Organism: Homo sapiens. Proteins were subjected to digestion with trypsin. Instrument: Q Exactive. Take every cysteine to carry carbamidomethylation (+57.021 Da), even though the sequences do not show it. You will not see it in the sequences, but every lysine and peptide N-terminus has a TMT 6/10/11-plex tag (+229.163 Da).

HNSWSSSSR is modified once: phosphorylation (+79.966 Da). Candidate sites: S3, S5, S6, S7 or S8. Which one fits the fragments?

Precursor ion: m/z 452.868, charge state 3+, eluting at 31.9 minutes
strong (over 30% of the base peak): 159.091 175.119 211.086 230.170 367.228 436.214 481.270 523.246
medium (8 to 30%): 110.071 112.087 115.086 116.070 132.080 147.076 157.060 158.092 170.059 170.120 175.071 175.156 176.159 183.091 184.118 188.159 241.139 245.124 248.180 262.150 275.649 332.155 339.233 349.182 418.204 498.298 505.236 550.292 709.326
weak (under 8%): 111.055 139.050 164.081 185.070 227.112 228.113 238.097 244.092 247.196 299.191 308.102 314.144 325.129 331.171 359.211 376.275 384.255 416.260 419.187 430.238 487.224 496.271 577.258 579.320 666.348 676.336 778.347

ion(s): y5 at 523.246 and y6 at 709.326 | fits: S3 | does not fit: S5. y4 at 436.214, y5 at 523.246 and y6 at 709.326 will fit S3 but will not fit S6. A fit to y3 at 349.182, y4 at 436.214 and y5 at 523.246 is obtained with S3 and not with S7. Modification site S3, peptide HNS[+79.9663]WSSSSR.

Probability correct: 0.99
Peak identities:
- cleaved tag, 230.170
- y5, 523.246
- b1, 367.228
- imm(W), 159.091
- y1, 175.119
- y4, 436.214
- b2, 481.270
- imm(H), 110.071
- b3-H3PO4, 550.292
- y2-NH3, 245.124
- y1-NH3, 158.092
- y3, 349.182
- a1, 339.233
- imm(R-NH3), 112.087
- b3-H3PO4++, 275.649
- y5-H2O, 505.236
- b1++, 184.118
- b2++, 241.139
- int. SS, 175.071
- y2, 262.150
- y6, 709.326
- int. SS-CO, 147.076
- y3-NH3, 332.155
- int. SS-H2O, 157.060
- y4-H2O, 418.204
- y7-H3PO4, 778.347
- y4-NH3, 419.187
- y3-H2O, 331.171